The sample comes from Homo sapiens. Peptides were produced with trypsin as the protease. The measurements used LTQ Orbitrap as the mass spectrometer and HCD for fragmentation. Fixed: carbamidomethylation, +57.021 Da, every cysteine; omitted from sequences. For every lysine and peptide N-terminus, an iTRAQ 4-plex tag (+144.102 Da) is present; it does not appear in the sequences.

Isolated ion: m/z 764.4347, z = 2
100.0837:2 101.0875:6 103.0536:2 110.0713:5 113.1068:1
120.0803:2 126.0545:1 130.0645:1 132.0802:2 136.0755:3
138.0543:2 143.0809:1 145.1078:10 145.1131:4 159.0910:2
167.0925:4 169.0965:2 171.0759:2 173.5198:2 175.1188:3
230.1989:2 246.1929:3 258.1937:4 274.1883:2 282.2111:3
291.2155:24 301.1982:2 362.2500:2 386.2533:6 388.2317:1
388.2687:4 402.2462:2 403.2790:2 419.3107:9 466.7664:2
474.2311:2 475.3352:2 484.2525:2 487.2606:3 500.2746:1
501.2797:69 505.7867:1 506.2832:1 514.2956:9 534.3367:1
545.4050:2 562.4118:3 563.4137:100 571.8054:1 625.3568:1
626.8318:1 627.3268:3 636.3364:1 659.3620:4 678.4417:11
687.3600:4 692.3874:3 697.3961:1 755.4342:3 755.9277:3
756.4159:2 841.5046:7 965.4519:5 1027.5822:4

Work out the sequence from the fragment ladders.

Precursor: m/z 764.4347; charge: 2+; neutral mass: 1526.855 Da.

For the y series, read from the C-terminus and start from water plus a proton (19.018):
y1 291.2155: +272.1977 = K(+144.10)
y2 563.4137: +272.1982 = K(+144.10)
y3 678.4417: +115.0280 = D
y4 841.5046: +163.0629 = Y
y5 1027.5822: +186.0776 = W
MH+ minus the last y ion: 500.28 = a stretch of undetermined residues

b ions read from the N-terminal end; the starting point is a proton (1.007):
b1 258.1937: +257.1864 = L/I with the terminal +144.10
b2 386.2533: +128.0596 = Q
b3 501.2797: +115.0264 = D
b4 687.3600: +186.0803 = W
b6 965.4519: +278.0919 = perhaps D + Y, or F + M, or M + M(+15.99) (order unknown)
From the last b ion to the whole peptide (MH+, less water): 544.40 = a gap consistent with K(+144.10) + K(+144.10)

The matching sequence is IQDWYDKK, which has a calculated mass of 1526.846 Da. The mass differences alone cannot distinguish L from I.

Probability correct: 99%
What each peak is:
563.4137 → y2
501.2797 → b3
291.2155 → y1
678.4417 → y3
145.1078 → cleaved tag
514.2956 → y5²⁺
841.5046 → y4
386.2533 → b2
965.4519 → b6
258.1937 → b1
659.3620 → a4
687.3600 → b4
1027.5822 → y5
627.3268 → y7-NH3²⁺
755.4342 → prec-H2O²⁺
136.0755 → Y immonium
484.2525 → b3-NH3
230.1989 → a1
545.4050 → y2-H2O
159.0910 → W immonium
274.1883 → y1-NH3
571.8054 → y6²⁺
388.2317 → internal DK
626.8318 → y7-H2O²⁺
505.7867 → y5-NH3²⁺